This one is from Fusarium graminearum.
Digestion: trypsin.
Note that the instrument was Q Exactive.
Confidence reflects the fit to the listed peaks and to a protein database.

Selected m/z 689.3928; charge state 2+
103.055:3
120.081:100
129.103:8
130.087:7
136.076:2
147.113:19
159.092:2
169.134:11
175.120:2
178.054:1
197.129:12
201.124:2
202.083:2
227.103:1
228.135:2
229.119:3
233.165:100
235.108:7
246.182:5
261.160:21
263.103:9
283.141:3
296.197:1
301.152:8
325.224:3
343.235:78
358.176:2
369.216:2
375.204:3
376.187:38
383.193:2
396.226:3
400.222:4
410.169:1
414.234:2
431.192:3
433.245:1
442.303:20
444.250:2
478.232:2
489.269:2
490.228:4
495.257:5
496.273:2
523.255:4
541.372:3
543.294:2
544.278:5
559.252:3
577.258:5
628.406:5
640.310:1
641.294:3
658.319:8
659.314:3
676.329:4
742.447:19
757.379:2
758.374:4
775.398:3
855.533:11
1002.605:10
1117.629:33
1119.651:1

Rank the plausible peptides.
{"FIDFLNSVVPVK": "99%"}

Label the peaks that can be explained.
{"120.08": "immonium F", "129.10": "y1-H2O", "130.09": "y1-NH3", "147.11": "y1", "169.13": "internal VP-CO", "197.13": "internal VP", "201.12": "internal ID-CO", "202.08": "internal NS", "228.14": "internal LN", "229.12": "internal ID", "233.17": "a2", "235.11": "internal DF-CO", "246.18": "y2", "261.16": "b2", "263.10": "internal DF", "283.14": "internal NSV-H2O", "296.20": "internal VVP", "301.15": "internal NSV", "325.22": "y3-H2O", "343.24": "y3", "358.18": "b3-H2O", "375.20": "internal FLN", "376.19": "b3", "400.22": "internal NSVV", "414.23": "internal LNSV", "442.30": "y4", "489.27": "internal IDFL", "490.23": "internal DFLN", "523.26": "b4", "541.37": "y5", "628.41": "y6", "742.45": "y7", "855.53": "y8", "1002.61": "y9", "1117.63": "y10"}

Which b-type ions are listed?
b2, b3 and b4.

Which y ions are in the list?
y1, y2, y3, y4, y5, y6, y7, y8, y9 and y10.